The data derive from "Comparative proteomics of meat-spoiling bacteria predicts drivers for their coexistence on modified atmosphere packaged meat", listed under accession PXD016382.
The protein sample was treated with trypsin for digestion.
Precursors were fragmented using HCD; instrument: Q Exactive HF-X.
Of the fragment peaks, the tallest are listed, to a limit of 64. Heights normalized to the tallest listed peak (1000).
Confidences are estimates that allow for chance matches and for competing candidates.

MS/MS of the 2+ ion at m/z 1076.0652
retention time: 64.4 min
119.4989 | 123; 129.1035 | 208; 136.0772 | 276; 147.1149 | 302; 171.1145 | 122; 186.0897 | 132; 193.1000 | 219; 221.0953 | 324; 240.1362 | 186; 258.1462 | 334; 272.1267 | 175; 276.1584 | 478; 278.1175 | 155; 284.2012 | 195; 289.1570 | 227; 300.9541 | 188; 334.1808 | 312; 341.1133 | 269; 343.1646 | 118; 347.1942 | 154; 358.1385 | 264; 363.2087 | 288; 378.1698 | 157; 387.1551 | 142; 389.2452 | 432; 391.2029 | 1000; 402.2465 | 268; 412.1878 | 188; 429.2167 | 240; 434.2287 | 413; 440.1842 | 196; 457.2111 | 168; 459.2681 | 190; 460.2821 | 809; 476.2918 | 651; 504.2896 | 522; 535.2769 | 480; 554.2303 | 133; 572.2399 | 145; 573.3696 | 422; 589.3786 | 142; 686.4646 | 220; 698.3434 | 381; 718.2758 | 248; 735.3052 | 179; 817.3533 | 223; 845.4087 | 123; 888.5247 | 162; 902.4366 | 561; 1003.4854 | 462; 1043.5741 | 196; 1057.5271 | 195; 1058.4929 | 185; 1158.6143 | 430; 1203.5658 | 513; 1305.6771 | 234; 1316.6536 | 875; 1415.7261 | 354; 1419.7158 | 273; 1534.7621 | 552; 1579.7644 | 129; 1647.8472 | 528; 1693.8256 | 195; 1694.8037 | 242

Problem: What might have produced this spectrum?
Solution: GYLGILDNFDNNELLAIEK [confident, 99%]

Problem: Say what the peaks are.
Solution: 391.2029 (b4), 460.2821 (y4), 476.2918 (a5), 1534.7621 (y13), 1647.8472 (y14), 504.2896 (b5), 276.1584 (y2), 389.2452 (y3), 1158.6143 (y10), 573.3696 (y5), 258.1462 (y2-H2O), 221.0953 (b2), 334.1808 (b3), 147.1149 (y1), 363.2087 (a4), 136.0772 (immonium Y), 358.1385 (NNE internal), 1305.6771 (y11), 193.1000 (a2), 129.1035 (y1-H2O), 284.2012 (LGI internal), 343.1646 (LDN internal)

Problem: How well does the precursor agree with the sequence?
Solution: +12.2 ppm, based on a calculated m/z of 1076.0521.

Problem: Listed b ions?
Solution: b2, b3, b4 and b5.

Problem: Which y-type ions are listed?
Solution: y1, y2, y3, y4, y5, y10, y11, y13 and y14.

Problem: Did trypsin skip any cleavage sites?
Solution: No site was missed.